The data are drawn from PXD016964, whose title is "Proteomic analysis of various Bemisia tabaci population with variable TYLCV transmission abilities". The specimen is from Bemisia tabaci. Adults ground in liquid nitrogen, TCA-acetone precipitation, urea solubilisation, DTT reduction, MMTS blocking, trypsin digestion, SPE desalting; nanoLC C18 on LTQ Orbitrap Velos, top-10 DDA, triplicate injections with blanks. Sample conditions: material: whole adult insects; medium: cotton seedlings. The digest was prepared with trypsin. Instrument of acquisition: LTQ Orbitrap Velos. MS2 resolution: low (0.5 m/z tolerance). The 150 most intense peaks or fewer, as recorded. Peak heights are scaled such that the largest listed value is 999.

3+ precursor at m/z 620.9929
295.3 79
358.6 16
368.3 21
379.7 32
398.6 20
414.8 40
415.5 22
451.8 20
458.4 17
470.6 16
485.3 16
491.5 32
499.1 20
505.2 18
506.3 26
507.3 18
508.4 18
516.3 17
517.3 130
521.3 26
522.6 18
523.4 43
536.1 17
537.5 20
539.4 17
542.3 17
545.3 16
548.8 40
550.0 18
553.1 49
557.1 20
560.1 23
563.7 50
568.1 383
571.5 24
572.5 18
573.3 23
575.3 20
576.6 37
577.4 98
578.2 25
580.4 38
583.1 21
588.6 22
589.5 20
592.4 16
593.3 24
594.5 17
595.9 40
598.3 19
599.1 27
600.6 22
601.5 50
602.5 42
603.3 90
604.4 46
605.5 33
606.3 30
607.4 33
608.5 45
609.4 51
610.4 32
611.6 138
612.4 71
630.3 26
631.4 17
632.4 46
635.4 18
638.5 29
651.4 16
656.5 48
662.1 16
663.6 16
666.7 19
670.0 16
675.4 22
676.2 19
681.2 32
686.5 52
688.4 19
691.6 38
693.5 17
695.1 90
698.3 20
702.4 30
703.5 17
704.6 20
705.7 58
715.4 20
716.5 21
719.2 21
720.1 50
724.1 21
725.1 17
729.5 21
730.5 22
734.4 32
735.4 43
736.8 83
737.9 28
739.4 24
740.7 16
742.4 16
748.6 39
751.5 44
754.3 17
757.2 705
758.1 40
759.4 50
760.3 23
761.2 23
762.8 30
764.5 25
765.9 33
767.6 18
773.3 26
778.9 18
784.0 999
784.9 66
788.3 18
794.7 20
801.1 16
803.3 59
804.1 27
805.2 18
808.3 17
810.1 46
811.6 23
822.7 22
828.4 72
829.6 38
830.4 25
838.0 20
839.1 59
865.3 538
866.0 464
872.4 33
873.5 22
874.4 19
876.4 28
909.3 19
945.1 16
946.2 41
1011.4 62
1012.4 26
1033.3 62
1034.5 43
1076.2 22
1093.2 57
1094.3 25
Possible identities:
1) LAAPVAYAAPAYAAHGAYI (firm)
Mods: none
Chemical formula: C89H129N21O23
Mass error: -0.1 ppm
Matched intensity: 32%
Neutral mass: 1859.957 Da
Order taken from the database: L1-A8, P10-A11, Y12-A17, Y18-I19
Peak identities: y10²⁺ at 517.3, b8 at 757.2, b8+i at 758.1, b17²⁺ at 784.0, b9 at 828.4, b9+i at 829.6, y8 at 865.3